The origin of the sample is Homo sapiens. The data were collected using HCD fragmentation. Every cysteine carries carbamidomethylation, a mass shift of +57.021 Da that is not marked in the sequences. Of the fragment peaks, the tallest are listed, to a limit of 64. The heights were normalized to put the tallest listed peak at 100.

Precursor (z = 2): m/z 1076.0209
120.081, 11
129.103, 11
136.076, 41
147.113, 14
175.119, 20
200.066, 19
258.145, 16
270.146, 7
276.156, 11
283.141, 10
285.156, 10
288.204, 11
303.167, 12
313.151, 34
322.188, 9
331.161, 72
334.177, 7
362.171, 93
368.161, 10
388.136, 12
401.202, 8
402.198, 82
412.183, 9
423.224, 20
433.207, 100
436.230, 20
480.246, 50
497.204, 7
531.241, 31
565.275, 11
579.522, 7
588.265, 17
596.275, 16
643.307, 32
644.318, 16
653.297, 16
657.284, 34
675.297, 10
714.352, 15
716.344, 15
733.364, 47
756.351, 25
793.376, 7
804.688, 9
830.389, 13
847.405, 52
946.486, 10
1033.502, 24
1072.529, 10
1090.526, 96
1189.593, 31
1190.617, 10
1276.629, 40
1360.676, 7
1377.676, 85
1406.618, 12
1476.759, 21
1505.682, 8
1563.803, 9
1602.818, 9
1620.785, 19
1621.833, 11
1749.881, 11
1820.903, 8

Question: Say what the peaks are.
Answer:
m/z 175.12: y(1)
m/z 322.19: y(2)
m/z 436.23: y(3)
m/z 565.28: y(4)
m/z 733.36: y(6)
m/z 847.41: y(7)
m/z 946.49: y(8)
m/z 1033.50: y(9)
m/z 1090.53: y(10)
m/z 1189.59: y(11)
m/z 1276.63: y(12)
m/z 1377.68: y(13)
m/z 1476.76: y(14)
m/z 1620.79: y(16)
m/z 331.16: b(3)
m/z 402.20: b(4)
m/z 531.24: b(5)
m/z 588.27: b(6)
m/z 675.30: b(7)
m/z 716.34: y(6)-NH3
m/z 830.39: y(7)-NH3
m/z 1072.53: y(10)-H2O
m/z 200.07: b(2)-H2O
m/z 313.15: b(3)-H2O
m/z 657.28: b(7)-H2O
m/z 756.35: b(8)-H2O
m/z 303.17: a(3)
m/z 283.14: internal NPA
m/z 401.20: internal SLAE
m/z 412.18: internal NPAE
m/z 120.08: Imm-F

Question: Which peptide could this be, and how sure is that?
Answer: [Carbamyl]-SSLAEGSVTSVGSVNPAENFR, firm

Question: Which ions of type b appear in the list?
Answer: b3, b4, b5, b6 and b7.

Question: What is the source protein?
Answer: X-ray repair cross-complementing protein 5 (XRCC5, P13010), residues 579 to 599.

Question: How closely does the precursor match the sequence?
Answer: Expected m/z 1076.0193; deviation +1.5 ppm.

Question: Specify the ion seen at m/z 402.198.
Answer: The ion at m/z 402.198 is b(4), corresponding to the first 4 residues (SSLA), charge 1+.